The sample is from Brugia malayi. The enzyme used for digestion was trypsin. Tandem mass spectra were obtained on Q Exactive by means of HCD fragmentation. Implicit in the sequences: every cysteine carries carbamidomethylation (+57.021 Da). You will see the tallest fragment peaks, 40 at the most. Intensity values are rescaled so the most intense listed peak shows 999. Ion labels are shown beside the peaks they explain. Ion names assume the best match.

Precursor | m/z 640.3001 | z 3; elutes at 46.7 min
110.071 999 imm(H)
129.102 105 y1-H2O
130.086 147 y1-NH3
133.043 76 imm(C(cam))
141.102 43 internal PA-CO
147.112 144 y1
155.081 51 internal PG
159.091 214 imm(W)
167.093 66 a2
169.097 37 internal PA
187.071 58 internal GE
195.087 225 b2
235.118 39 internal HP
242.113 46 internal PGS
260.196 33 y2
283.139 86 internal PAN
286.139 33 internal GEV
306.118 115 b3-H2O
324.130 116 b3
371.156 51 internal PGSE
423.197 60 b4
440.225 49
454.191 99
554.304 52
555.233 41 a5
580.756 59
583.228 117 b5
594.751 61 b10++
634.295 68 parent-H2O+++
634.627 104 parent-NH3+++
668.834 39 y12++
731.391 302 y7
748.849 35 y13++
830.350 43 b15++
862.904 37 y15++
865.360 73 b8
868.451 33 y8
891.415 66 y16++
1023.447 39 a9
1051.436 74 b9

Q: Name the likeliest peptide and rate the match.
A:
1) HGEVCPANWHPGSETIK - 99%

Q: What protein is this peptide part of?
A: Peroxiredoxin 2 (tsa-2, Q17172), residues 170 to 186; number of other genes with the same peptide: 1.

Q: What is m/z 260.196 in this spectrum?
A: The m/z 260.196 peak is y2, meaning the last 2 residues (IK), charge 1+.

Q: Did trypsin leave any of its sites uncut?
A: None present.